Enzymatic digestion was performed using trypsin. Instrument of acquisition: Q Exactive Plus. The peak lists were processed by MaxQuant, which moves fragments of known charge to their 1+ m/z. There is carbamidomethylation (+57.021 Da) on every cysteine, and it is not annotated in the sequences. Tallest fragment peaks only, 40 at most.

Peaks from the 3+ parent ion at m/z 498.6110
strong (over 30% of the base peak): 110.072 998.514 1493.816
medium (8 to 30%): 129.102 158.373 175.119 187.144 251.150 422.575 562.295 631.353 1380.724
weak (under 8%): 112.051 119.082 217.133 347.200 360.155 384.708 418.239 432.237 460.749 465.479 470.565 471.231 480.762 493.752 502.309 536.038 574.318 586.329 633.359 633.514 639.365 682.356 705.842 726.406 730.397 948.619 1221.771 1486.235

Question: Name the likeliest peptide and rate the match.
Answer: IDDRLIHGQVATR [0.99]

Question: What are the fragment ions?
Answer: 110.072 = imm(H), 175.119 = y1, 347.200 = y3, 384.708 = y7^2, 422.575 = y11^3, 432.237 = b7^2, 460.749 = b8^2, 574.318 = b10^2, 631.353 = y6, 633.359 = y11^2, 682.356 = y12-NH3^2, 726.406 = b6, 1380.724 = y12, 1493.816 = precursor